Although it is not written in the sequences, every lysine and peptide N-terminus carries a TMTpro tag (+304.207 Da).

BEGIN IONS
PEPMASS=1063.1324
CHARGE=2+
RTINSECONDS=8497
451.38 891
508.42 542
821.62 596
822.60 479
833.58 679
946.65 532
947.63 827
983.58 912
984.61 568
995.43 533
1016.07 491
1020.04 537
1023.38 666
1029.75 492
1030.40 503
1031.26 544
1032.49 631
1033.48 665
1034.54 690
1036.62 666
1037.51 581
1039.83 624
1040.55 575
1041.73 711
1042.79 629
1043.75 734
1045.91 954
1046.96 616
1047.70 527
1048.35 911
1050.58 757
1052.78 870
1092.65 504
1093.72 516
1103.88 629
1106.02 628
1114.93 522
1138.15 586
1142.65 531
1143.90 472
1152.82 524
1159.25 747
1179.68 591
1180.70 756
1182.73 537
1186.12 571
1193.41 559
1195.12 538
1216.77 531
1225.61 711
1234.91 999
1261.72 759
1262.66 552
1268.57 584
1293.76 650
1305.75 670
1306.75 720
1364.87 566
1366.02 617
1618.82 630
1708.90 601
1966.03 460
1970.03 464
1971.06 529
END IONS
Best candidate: LGQMVLSGVDTVLGK (0.90)
Chemical formula: C82[13C]14H167N19[15N]4O27S
Source protein: Perilipin-3 (PLIN3, O60664)
Organism: Homo sapiens
Measured neutral mass: 2124.250 Da
Identified fragments: 451.38: y1, 833.58: b5, 1033.48: b7, 821.62: y5, 1179.68: y9, 508.42: y2, 946.65: b6, 1092.65: y8

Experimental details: Biological source: Homo sapiens. Protease used: trypsin. Acquired on Orbitrap Fusion Lumos with CID. Low-resolution MS/MS; allow 0.5 m/z on fragment masses.